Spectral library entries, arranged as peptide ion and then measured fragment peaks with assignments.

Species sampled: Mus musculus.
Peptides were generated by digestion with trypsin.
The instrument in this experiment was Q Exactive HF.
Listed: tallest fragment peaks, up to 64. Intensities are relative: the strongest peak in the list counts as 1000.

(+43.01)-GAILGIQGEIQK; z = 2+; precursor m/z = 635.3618
101.035|48 [b1] 101.072|49 [immonium Q] 120.081|46 127.087|21 129.102|59 [y1-H2O] 130.086|45 [y1-NH3] 138.055|151 143.118|51 [internal-LG-CO]
144.077|55 [a2] 147.113|97 [y1] 155.082|25 168.069|21 171.113|23 [internal-LG] 172.072|357 [b2] 175.119|58 177.103|86
197.129|24 199.181|60 [internal-IL-CO] 202.053|21 214.155|24 [internal-IQ-CO] 215.855|99 219.080|23 224.096|64 225.123|26
227.176|22 [internal-IL] 242.150|179 [internal-IQ] 257.161|634 [a3] 257.191|22 258.142|161 [y2-NH3] 275.171|130 [y2] 284.196|57 [internal-ILG] 285.156|1000 [b3]
292.131|30 299.172|28 [internal-GIQ] 315.130|74 [internal-QGE] 318.075|55 320.124|71 334.141|32 383.193|30 388.255|194 [y3]
398.239|234 [b4] 410.202|35 411.188|35 428.215|79 [internal-IQGE] 455.261|227 [b5] 468.210|71 485.237|87 503.341|21
517.299|28 [y4] 551.332|35 553.303|21 570.327|32 574.320|343 [y5] 598.317|83 673.428|25 684.367|35 [y6-H2O]
685.359|205 701.501|21 702.377|187 [y6] 787.484|59 815.458|138 [y7] 872.483|621 [y8] 985.564|230 [y9] 1049.585|32
Est. probability: 90%